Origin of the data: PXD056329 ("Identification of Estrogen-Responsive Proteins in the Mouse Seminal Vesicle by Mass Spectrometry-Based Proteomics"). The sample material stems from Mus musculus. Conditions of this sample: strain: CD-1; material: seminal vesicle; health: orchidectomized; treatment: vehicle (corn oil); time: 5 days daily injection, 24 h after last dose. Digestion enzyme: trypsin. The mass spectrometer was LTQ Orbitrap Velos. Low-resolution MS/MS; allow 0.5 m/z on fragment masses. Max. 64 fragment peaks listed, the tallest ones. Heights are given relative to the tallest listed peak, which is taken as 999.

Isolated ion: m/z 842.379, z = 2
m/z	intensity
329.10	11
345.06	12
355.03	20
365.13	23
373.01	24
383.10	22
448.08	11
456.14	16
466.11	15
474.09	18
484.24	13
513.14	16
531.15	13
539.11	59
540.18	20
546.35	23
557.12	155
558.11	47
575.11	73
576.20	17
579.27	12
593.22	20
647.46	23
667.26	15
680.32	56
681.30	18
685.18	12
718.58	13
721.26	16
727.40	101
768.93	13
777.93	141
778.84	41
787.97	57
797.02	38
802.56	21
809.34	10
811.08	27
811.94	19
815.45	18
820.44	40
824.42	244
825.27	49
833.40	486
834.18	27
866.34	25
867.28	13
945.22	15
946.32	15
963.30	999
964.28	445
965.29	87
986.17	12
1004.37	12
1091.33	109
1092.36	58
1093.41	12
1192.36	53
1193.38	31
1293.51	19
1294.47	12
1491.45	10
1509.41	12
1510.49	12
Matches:
1) ETC[Carbamidomethyl]TTKPGETC[Carbamidomethyl]MIR (99%)
Mods: carbamidomethylation on C3 and carbamidomethylation on C11
Observed mass: 1682.743 Da
Stretches of unproven order: G8-E9, T10-R14
Peak identities: 373.01 (b3-H2O), 546.35 (y9 2+), 575.11 (b5-H2O), 576.20 (b5-H2O M+1), 647.46 (y11 2+), 680.32 (y5), 681.30 (y5 M+1), 727.40 (y12 2+), 777.93 (y13 2+), 833.40 (parent-H2O 2+), 866.34 (y7), 867.28 (y7 M+1), 963.30 (y8), 964.28 (y8 M+1), 1091.33 (y9), 1092.36 (y9 M+1), 1192.36 (y10), 1193.38 (y10 M+1)